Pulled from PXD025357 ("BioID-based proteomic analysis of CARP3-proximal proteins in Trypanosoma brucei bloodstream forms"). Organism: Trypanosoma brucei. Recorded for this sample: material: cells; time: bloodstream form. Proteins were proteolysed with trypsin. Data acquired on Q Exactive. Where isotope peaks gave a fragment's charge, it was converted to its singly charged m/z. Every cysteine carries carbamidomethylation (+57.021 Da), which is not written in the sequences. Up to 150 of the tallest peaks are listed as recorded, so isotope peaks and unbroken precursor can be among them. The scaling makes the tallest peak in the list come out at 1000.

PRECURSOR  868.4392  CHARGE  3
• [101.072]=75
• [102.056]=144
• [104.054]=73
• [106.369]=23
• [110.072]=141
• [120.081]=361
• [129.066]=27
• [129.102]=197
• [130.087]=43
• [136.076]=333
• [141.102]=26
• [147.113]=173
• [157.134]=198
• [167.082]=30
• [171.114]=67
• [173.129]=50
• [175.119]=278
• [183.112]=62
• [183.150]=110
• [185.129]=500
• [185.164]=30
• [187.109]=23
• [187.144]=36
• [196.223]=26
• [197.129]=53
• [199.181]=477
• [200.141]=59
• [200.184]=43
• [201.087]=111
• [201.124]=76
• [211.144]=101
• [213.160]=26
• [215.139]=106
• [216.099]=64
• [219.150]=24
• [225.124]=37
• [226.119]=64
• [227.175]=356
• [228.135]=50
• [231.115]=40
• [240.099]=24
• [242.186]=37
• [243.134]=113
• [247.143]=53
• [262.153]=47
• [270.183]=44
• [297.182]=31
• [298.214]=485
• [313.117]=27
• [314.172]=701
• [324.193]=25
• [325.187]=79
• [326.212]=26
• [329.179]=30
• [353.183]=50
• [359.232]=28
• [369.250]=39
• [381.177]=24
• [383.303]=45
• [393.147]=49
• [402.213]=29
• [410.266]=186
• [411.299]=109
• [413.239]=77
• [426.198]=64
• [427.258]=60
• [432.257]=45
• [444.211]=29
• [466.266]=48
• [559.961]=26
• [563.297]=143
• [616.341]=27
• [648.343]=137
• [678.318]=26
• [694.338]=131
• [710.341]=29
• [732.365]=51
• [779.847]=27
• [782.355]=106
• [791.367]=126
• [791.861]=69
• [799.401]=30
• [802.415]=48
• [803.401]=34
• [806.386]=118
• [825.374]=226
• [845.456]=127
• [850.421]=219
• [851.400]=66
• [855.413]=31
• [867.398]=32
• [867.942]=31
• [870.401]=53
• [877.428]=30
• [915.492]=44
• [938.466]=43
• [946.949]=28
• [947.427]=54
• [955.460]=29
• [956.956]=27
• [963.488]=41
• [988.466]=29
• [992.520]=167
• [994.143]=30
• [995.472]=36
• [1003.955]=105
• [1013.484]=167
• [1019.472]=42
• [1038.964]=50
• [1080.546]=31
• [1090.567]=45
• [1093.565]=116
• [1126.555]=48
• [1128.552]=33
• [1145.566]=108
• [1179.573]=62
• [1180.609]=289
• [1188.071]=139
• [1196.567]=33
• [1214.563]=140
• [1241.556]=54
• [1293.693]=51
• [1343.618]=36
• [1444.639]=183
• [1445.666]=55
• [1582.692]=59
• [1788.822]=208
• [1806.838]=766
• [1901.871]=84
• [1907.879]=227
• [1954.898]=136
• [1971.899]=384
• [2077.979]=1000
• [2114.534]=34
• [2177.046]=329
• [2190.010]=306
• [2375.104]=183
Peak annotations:
mz,ion
175.119,y1 +R
262.153,y2 +S
432.257,y4 +VA
563.297,y5 +M
694.338,y6 +M
825.374,y7 +M
938.466,y8 +L
1214.563,y10 +EF
1343.618,y11 +E
1444.639,y12 +T
791.367,y13^2 +H
1806.838,y15 +PQ
1907.879,y16 +T
2077.979,y18 +GL
2177.046,y19 +V
1145.566,y20^2 +L
185.129,b2 +LA
314.172,b3 +E
427.258,b4 +L
1196.567,y10-18
782.355,y13-18^2
1788.822,y15-18
157.134,a2
171.114,internal GL
185.164,internal LV-28
187.144,internal LT-28
197.129,internal LT-18
201.087,internal AE
213.160,internal LV
215.139,internal LT
225.124,internal EL-18
226.119,internal PQ
231.115,internal MV
243.134,internal EL
270.183,internal LVG
413.239,internal AELV
101.072,imm. Q
102.056,imm. E
104.054,imm. M
110.072,imm. H
120.081,imm. F
Putative IDs:
  LAELVGLTPQHTEEFLMMMVASR - 99%
Mods: none | Formula: C114H187N29O34S3 | Error: +0.0 ppm | Explained intensity: 47% | Cleavages seen: 17 of 22 | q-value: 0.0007 | Source protein: Proteasome regulatory non-ATP-ase subunit 5 (Tb10.70.6360, Q38C86) | Location: 392-414 | Taxon: Trypanosoma brucei